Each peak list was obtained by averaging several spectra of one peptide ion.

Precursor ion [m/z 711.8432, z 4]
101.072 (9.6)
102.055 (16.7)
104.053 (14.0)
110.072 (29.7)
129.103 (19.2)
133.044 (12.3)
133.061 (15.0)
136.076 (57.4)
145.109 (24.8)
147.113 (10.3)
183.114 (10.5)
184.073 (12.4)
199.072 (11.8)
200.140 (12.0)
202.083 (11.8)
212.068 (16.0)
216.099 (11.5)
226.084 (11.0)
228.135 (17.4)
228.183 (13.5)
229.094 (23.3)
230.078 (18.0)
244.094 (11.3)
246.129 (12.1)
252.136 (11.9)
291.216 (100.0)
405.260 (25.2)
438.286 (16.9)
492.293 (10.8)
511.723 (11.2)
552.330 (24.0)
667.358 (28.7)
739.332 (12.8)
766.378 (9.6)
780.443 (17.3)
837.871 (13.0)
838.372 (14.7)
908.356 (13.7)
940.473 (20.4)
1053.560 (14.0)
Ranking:
#1 (+144.10)-NM(+15.99)NHHNNLNNNNTVIC(+57.02)IDNFK(+144.10), 0.99
PTMs: an iTRAQ 4-plex tag on the N-terminus, oxidation on M2, carbamidomethylation on C16 and an iTRAQ 4-plex tag on K21 | Monoisotopic mass: 2843.3435 Da | Matched intensity: 60% | Cleavages seen: 9 of 20 | Residues the ladder does not order: N1-N7, L8-N11, N12-V14
Fragment annotation:
imm. M 104.05
imm. H 110.07
imm. C(cam) 133.04
whole tag 145.11
int(NL-CO) 200.14
int(DN-CO) 202.08
int(NT) 216.10
int(NL) 228.14
int(NN) 229.09
int(DN) 230.08
y1 291.22
y2 438.29
b7(2+) 511.72
y3 552.33
y4 667.36
b11(2+) 739.33
y5 780.44
b13-H2O(2+) 837.87
b13-NH3(2+) 838.37
y6 940.47
y7 1053.56

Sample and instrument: Sample from Plasmodium falciparum. The peptide ions were fragmented by HCD.